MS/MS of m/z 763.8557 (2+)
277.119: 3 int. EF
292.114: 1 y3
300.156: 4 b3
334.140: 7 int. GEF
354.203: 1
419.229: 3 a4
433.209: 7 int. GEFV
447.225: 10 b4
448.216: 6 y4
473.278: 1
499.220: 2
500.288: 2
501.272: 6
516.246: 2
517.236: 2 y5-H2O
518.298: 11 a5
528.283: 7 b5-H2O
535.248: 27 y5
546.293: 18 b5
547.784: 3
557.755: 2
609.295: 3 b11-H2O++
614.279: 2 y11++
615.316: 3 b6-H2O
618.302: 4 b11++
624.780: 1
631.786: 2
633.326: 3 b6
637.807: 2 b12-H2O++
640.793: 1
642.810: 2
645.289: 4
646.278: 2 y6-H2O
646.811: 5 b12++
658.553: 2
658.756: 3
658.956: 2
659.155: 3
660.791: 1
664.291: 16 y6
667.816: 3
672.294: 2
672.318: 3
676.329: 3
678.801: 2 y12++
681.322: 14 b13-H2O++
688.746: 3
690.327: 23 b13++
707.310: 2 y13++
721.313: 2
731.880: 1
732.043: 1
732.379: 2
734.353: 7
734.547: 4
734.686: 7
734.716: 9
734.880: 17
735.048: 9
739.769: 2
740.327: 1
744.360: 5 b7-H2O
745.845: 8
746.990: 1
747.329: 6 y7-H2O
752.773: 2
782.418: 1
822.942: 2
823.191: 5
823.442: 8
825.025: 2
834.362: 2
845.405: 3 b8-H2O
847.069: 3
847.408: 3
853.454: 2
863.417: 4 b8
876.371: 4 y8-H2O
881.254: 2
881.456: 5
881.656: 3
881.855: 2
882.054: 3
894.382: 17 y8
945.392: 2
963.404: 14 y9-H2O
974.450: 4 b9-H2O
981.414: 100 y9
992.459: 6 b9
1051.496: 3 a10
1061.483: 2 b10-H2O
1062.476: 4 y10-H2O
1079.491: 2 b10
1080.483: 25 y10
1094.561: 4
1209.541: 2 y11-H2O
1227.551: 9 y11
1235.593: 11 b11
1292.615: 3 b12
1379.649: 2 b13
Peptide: LGEFVSETESRGSE
Confidence in the match: 0.99
Molecular formula: C63H99N17O27
Calculated monoisotopic mass: 1525.6896 Da
Precursor error: +4.7 ppm
Bond coverage: 12 of 13
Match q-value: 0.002
Source protein: Fibrinogen alpha chain (FGA, P02671)
Protein positions: 537-550
Measured neutral mass: 1525.697 Da

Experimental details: This sample is of Homo sapiens origin. Conditions of this sample: material: CUSA fluid from 5-ALA negative periphery; clinical group: newly diagnosed glioblastoma; extract: <10 kDa filtrate, intact peptides (FASP); pooling: pooled across patients. Undigested sample; no protease applied. Tandem mass spectra were obtained on LTQ Orbitrap Elite.